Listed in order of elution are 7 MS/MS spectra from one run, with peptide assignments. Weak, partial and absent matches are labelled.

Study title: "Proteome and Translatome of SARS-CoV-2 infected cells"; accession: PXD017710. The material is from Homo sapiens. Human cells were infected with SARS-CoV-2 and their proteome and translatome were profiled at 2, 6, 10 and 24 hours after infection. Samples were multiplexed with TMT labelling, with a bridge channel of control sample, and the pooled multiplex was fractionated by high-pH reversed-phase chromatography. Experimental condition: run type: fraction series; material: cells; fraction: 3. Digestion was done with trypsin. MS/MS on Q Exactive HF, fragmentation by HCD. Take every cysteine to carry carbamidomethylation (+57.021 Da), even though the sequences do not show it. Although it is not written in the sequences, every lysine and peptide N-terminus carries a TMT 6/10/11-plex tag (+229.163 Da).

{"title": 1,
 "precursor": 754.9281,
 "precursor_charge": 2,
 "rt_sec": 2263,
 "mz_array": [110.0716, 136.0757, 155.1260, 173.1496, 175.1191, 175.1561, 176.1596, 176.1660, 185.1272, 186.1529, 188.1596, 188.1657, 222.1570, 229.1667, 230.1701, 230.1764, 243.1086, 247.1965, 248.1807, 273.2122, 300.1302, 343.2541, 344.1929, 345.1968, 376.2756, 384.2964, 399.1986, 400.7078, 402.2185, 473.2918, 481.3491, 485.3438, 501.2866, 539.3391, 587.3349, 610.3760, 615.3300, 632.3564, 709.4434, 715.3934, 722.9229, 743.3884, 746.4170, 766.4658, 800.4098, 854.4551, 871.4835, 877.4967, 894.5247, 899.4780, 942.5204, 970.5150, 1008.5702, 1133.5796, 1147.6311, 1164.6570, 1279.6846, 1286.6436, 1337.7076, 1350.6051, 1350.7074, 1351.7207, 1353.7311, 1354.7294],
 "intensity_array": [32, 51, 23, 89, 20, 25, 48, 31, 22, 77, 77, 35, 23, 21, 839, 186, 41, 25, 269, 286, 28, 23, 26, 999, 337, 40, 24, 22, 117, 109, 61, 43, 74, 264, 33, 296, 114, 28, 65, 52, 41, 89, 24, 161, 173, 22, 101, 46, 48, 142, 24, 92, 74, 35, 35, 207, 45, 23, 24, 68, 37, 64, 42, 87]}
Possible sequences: {"N[+0.9840]GVNQGVAYK": "99%"}
Monoisotopic mass: 1507.8400 Da | Bonds covered: 9 of 9 | Observed mass: 1507.842 Da
Interpreted peaks: 345.1968: b_1+, 230.1701: cleaved tag, 376.2756: y_1+, 610.3760: y_3+, 539.3391: y_2+, 1164.6570: y_9+, 800.4098: b_6+, 766.4658: y_5+, 899.4780: b_7+, 402.2185: b_2+, 615.3300: b_4+, 473.2918: a_3+, 871.4835: a_7+, 970.5150: b_8+, 743.3884: b_5+, 501.2866: b_3+, 1008.5702: y_7+, 709.4434: y_4+, 715.3934: a_5+, 136.0757: imm(Y), 894.5247: y_6+, 877.4967: y_6-NH3+, 243.1086: int(NQ), 1133.5796: b_9+, 1147.6311: y_9-NH3+, 587.3349: a_4+, 300.1302: int(NQG), 942.5204: a_8+, 399.1986: int(GVNQ), 746.4170: precursor-NH3++

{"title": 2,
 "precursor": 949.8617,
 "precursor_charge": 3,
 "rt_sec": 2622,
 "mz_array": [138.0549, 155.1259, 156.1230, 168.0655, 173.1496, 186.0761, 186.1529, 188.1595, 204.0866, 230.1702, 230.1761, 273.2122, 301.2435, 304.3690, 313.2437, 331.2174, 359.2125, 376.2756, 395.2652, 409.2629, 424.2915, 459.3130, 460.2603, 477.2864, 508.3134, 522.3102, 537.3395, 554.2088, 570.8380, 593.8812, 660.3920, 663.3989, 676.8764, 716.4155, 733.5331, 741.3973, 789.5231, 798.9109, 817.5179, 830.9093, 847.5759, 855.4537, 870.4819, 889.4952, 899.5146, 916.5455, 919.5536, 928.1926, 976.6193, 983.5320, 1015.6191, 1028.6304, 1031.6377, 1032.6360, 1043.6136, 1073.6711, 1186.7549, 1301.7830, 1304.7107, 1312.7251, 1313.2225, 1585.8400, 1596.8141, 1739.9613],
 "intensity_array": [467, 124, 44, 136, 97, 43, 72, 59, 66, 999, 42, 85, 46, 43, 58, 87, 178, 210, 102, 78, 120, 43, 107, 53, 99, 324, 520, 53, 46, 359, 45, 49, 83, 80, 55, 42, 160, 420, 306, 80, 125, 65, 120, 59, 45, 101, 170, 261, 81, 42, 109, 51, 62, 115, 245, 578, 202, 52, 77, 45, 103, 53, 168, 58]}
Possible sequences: {"ETKPEPM[+15.9949]EEDLPENKK at M+1": "99%"}
Monoisotopic mass: 2845.5555 Da | Bonds covered: 12 of 15 | Observed mass: 2846.563 Da (M+1 peak)
Interpreted peaks: 230.1702: cleaved tag, 1073.6711: y_5+, 537.3395: y_5++, 593.8812: y_6++, 522.3102: b_5++, 817.5179: b_3+, 928.1926: precursor-CH4SO+++, 1043.6136: b_5+, 376.2756: y_1+, 1186.7549: y_6+, 359.2125: b_1+, 1596.8141: b_10-CH4SO+, 789.5231: a_3+, 847.5759: y_3+, 424.2915: y_3++, 1015.6191: a_5+, 460.2603: b_2+, 331.2174: a_1+, 976.6193: y_4+, 830.9093: b_10++, 409.2629: b_3++, 1739.9613: y_11-CH4SO+, 733.5331: y_2+, 1301.7830: y_7+, 570.8380: b_6++, 459.3130: int(TK)

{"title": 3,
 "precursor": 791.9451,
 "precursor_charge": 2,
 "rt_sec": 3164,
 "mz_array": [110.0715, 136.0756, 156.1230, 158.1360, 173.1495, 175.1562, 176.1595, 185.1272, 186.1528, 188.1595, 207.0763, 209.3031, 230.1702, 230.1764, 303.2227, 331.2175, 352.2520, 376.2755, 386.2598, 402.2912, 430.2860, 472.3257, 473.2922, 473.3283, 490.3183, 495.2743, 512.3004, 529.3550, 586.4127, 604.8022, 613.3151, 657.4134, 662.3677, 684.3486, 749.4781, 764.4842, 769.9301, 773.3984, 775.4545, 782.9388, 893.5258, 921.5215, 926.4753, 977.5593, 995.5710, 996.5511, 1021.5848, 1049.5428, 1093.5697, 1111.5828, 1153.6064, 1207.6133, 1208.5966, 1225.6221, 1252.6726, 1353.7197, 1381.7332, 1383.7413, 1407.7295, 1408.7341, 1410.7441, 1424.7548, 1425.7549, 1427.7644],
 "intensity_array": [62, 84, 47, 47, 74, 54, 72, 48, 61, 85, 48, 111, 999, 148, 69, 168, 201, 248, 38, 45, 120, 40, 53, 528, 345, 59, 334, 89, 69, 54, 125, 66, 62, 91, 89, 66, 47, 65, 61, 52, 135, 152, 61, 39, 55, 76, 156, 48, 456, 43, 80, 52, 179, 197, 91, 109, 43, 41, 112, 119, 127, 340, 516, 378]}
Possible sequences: {"TVVQLEGDNK + a sodium ion in place of a proton (+21.982 Da) (site open)": "90%"}
Observed mass: 1581.876 Da
Interpreted peaks: 230.1702: cleaved tag, 1093.5697: b_8+, 490.3183: y_2+, 376.2755: y_1+, 331.2175: b_1+, 921.5215: b_6+, 893.5258: a_6+, 430.2860: b_2+, 1252.6726: y_9+, 529.3550: b_3+, 1153.6064: y_8+, 303.2227: a_1+, 657.4134: b_4+, 662.3677: y_4+, 926.4753: y_6+, 473.2922: y_2-NH3+, 1207.6133: b_9+, 782.9388: precursor-H2O++, 402.2912: a_2+

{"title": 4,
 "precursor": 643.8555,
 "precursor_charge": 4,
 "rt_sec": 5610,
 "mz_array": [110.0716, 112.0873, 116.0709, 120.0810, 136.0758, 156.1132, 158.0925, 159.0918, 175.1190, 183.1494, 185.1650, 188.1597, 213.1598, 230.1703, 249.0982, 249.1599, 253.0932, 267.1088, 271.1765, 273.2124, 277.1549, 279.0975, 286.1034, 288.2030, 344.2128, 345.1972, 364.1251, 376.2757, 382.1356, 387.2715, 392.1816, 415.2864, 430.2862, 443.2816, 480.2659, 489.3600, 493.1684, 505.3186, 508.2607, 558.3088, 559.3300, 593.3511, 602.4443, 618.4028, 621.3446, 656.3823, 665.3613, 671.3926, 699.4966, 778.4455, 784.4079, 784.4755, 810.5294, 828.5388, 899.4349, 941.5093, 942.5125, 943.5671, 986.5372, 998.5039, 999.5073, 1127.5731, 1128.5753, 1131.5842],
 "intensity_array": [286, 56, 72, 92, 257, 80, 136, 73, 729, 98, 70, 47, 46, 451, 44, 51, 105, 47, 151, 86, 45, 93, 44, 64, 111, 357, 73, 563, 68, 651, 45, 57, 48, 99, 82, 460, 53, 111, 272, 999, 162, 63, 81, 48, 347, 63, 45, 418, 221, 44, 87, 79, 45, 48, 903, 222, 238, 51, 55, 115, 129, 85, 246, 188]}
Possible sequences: {"TVEPPISQVGNVDTASELEK at M+1": "80%", "another sequence or form": "20%"}
Observed mass: 2571.393 Da (M+1 peak)
Interpreted peaks: 376.2757: y_1+, 230.1703: cleaved tag, 559.3300: b_3+, 505.3186: y_2+, 656.3823: b_4+, 618.4028: y_3+, 430.2862: b_2+

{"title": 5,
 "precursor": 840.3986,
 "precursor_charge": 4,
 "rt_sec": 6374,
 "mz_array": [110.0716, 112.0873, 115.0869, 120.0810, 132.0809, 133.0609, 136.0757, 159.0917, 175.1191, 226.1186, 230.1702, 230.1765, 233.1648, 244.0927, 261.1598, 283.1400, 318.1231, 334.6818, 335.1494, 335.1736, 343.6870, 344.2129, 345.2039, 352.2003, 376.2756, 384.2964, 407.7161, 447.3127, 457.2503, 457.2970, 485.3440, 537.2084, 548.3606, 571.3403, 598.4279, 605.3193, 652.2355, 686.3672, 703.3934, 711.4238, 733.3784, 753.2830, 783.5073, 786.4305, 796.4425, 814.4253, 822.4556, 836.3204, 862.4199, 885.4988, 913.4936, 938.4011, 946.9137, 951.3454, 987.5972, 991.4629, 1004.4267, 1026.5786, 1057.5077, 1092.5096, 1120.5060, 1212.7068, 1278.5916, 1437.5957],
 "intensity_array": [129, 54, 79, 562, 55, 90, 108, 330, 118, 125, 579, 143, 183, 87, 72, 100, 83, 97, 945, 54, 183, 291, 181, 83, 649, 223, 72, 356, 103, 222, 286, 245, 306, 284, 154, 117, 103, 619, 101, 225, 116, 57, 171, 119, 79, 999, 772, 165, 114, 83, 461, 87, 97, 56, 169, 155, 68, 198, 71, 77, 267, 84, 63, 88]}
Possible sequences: {"NLNDQVLFIDQGNRPLFEDM[+15.9949]TDSDCR at M+1": "90%"}
Monoisotopic mass: 3356.5604 Da | Bonds covered: 12 of 25 | Observed mass: 3357.565 Da (M+1 peak)
Interpreted peaks: 814.4253: b_5+, 335.1494: y_2+, 686.3672: b_4+, 230.1702: cleaved tag, 120.0810: imm(F), 913.4936: b_6+, 344.2129: b_1+, 571.3403: b_3+, 537.2084: y_4+, 457.2970: b_2+, 1026.5786: b_7+, 836.3204: y_7-CH4SO+, 786.4305: a_5+, 175.1191: y_1+, 652.2355: y_5+, 1437.5957: y_12-CH4SO+, 885.4988: a_6+, 318.1231: y_2-NH3+, 753.2830: y_6+, 951.3454: y_8-CH4SO+, 112.0873: imm(R-NH3)

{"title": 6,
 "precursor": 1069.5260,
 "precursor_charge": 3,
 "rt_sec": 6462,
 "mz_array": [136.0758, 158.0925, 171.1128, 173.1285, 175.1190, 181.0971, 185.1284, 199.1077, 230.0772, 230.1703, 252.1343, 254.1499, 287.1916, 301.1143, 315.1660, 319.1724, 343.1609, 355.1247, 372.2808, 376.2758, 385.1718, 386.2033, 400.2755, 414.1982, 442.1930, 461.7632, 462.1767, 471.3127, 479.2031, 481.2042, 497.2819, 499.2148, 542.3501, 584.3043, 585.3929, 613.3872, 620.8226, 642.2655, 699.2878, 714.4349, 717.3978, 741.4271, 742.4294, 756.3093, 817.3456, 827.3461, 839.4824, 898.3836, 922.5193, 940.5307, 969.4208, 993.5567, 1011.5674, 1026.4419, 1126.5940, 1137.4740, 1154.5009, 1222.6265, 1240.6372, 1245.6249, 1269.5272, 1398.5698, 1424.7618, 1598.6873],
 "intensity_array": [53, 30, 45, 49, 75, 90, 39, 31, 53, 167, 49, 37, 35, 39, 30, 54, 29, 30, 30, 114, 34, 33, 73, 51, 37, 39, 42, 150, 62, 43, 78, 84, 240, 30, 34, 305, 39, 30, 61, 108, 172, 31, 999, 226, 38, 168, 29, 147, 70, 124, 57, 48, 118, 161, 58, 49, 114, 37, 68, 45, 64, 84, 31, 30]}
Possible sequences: {"GLAAAEPTAN[+0.9840]GGLALASIEDQGAAAGGYCGSR": "99%"}
Monoisotopic mass: 3205.5513 Da | Bonds covered: 26 of 31 | Observed mass: 3205.556 Da
Interpreted peaks: 742.4294: b_6+, 613.3872: b_5+, 542.3501: b_4+, 756.3093: y_7+, 827.3461: y_8+, 230.1703: cleaved tag, 1026.4419: y_11+, 471.3127: b_3+, 898.3836: y_9+, 940.5307: b_8+, 1011.5674: b_9+, 1154.5009: y_12+, 714.4349: a_6+, 181.0971: int(PT-H2O), 1398.5698: y_14+, 499.2148: int(PTAN[+0.9840]GG), 175.1190: y_1+, 400.2755: b_2+, 922.5193: b_8-H2O+, 1240.6372: b_12+, 1269.5272: y_13+, 479.2031: y_4+, 699.2878: y_6+, 1126.5940: b_10+, 969.4208: y_10+, 319.1724: y_3+, 136.0758: imm(Y), 230.0772: int(N[+0.9840]GG), 1137.4740: y_12-NH3+, 993.5567: b_9-H2O+, 171.1128: int(GL), 462.1767: y_4-NH3+, 301.1143: int(DQG), 185.1284: int(LA), 442.1930: int(PTAN[+0.9840]G), 1222.6265: b_12-H2O+, 287.1916: b_1+, 585.3929: a_5+, 385.1718: int(PTAN[+0.9840]), 199.1077: int(PT), 1424.7618: b_14+, 372.2808: a_2+, 642.2655: y_5+, 158.0925: y_1-NH3+, 1598.6873: y_16+, 343.1609: int(AAAE), 839.4824: b_7+

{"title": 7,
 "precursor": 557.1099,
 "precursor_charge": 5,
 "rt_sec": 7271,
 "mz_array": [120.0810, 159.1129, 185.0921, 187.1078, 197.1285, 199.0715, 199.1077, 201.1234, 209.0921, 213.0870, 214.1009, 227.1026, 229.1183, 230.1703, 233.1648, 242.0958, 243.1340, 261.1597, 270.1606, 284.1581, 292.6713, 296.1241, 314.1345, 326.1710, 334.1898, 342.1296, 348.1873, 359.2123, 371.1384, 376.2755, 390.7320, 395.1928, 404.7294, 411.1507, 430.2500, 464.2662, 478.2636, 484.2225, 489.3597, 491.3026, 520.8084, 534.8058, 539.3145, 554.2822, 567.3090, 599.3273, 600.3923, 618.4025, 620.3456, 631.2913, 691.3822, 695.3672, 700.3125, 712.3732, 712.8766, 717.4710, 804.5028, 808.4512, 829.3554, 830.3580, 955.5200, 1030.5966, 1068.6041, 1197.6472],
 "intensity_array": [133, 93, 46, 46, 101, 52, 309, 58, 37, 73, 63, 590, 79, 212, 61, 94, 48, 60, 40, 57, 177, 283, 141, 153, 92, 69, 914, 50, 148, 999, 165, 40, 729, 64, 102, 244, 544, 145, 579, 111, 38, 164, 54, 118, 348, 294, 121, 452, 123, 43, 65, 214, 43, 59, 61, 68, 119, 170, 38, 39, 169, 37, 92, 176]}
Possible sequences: {"EAHQLFLEPEVLDPESVELK at M+1": "99%"}
Monoisotopic mass: 2779.5050 Da | Bonds covered: 15 of 19 | Observed mass: 2780.513 Da (M+1 peak)
Interpreted peaks: 376.2755: y_1+, 348.1873: b_4++, 404.7294: b_5++, 227.1026: int(EP), 489.3597: y_2+, 478.2636: b_6++, 618.4025: y_3+, 567.3090: b_3+, 199.1077: int(EP-CO), 599.3273: b_8++, 296.1241: int(PES-H2O), 695.3672: b_4+, 230.1703: cleaved tag, 1197.6472: b_8+, 808.4512: b_5+, 955.5200: b_6+, 534.8058: b_7++, 326.1710: int(PEV), 314.1345: int(PES), 120.0810: imm(F), 600.3923: y_3-H2O+, 804.5028: y_5+, 554.2822: int(PEVLD), 430.2500: b_2+, 159.1129: int(SV-CO), 1068.6041: b_7+, 229.1183: int(EV), 213.0870: int(DP), 342.1296: int(DPE), 717.4710: y_4+, 712.8766: b_10++ iso1, 233.1648: int(LF-CO), 261.1597: int(LF), 712.3732: b_10++, 201.1234: int(EV-CO), 284.1581: b_3++, 539.3145: a_3+, 359.2123: b_1+, 243.1340: int(LE), 187.1078: int(SV), 185.0921: int(DP-CO), 1030.5966: y_7+, 209.0921: int(EP-H2O)